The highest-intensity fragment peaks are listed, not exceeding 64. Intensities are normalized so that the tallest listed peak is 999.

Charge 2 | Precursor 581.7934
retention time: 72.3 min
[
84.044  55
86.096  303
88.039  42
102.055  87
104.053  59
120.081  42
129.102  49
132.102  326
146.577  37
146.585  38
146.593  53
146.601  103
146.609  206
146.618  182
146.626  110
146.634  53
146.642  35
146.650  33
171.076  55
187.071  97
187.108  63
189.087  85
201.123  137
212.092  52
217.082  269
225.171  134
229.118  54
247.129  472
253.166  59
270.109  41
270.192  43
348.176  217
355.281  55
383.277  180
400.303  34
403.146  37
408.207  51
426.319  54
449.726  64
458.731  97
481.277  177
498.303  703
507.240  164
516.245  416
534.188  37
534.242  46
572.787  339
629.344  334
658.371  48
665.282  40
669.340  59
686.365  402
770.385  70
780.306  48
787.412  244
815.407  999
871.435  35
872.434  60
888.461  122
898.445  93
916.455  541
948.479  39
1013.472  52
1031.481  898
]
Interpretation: RLLDMGETDL (99%)
Share of listed intensity explained: 83%
Bonds covered: 8 of 9
Protein match: Protein unc-45 homolog A (UNC45A, Q9H3U1)
Stretches of unproven order: R1-L2
Peak annotations: 132.102 y1 | 247.129 y2 | 348.176 y3 | 534.242 y5 | 665.282 y6 | 780.306 y7 | 270.192 b2 | 383.277 b3 | 498.303 b4 | 629.344 b5 | 686.365 b6 | 815.407 b7 | 408.207 b7²⁺ | 916.455 b8 | 458.731 b8²⁺ | 1031.481 b9 | 516.245 b9²⁺ | 229.118 y2-H2O | 253.166 b2-NH3 | 481.277 b4-NH3 | 669.340 b6-NH3 | 898.445 b8-H2O | 449.726 b8-H2O²⁺ | 1013.472 b9-H2O | 507.240 b9-H2O²⁺ | 355.281 a3 | 658.371 a6 | 787.412 a7 | 888.461 a8 | 572.787 p-H2O²⁺ | 187.071 internal GE | 189.087 internal TD-CO | 217.082 internal TD | 403.146 internal GETD | 84.044 Imm-E-H2O | 86.096 Imm-L/I | 88.039 Imm-D | 102.055 Imm-E | 104.053 Imm-M

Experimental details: Sample source (organism): Homo sapiens. Digestion enzyme: none used. Run on Orbitrap Fusion, fragmented with HCD.